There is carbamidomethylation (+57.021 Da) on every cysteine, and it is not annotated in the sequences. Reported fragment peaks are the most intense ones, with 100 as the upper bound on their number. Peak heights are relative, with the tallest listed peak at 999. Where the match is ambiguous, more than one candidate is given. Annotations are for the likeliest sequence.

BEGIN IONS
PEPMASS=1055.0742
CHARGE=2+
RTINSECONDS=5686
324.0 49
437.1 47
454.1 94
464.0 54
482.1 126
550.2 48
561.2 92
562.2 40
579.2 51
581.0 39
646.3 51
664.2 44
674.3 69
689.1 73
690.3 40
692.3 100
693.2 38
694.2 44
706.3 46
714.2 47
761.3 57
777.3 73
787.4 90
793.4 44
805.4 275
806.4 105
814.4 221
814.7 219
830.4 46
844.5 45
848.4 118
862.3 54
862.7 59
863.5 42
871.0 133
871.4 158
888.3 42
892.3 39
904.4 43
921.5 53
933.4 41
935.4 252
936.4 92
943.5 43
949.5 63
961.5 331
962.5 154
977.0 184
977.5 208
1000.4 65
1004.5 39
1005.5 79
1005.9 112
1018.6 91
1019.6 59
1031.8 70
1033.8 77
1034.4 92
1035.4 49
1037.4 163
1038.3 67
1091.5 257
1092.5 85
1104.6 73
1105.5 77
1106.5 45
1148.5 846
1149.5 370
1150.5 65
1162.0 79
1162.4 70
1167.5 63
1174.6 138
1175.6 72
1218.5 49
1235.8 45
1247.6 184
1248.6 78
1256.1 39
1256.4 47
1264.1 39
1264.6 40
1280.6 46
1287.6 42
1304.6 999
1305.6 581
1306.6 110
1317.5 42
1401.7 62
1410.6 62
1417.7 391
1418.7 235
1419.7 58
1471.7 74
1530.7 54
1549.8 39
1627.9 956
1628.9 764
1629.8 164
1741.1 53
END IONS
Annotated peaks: 690.3 y6; 761.3 y7 +A; 848.4 y8 +S; 935.4 y9 +S; 1034.4 y10 +V; 1091.5 y11 +G; 1148.5 y12 +G; 1247.6 y13 +V; 1304.6 y14 +G; 1417.7 y15 +I; 1627.9 y17 +PI; 814.4 y17++; 1741.1 y18 +L; 871.4 y18++; 977.5 y20++ +PD; 1005.9 y21++ +G; 482.1 b5; 579.2 b6 +P; 692.3 b7 +I; 805.4 b8 +I; 961.5 b10 +GV; 1018.6 b11 +G; 1174.6 b13 +GV; 1419.7 b16 +SSA; 830.4 y8-H2O; 1287.6 y14-NH3; 674.3 b7-H2O; 787.4 b8-H2O; 844.5 b9-H2O; 943.5 b10-H2O; 1000.4 b11-H2O; 1401.7 b16-H2O; 454.1 a5; 777.3 a8; 561.2 y5 or b6-H2O; 693.2 b7 isotope; 806.4 b8 isotope; 936.4 y9 isotope; 962.5 b10 isotope; 1019.6 b11 isotope; 1035.4 y10 isotope; 1092.5 y11 isotope; 1149.5 y12 isotope; 1175.6 b13 isotope; 1248.6 y13 isotope; 1305.6 y14 isotope; 1418.7 y15 isotope; 1628.9 y17 isotope
Assignment: VGPDLPIIGVGGVSSAETALEK
Match probability: 0.99
Mods: none | Elemental formula: C93H157N23O32 | Calculated mass: 2108.1365 Da | Mass error: -1.3 ppm | Share of listed intensity explained: 74% | Bond coverage: 15 of 21 | Stretches of unproven order: P3-D4, E17-K22

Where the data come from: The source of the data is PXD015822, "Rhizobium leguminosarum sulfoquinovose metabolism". The sample derives from Rhizobium cf. leguminosarum. Recorded for this sample: material: whole cell lysate; treatment: sulfoquinovose. Cleavage enzyme: trypsin. Which instrument and fragmentation? LTQ Orbitrap Elite and CID. MS2 resolution: low (0.5 m/z tolerance).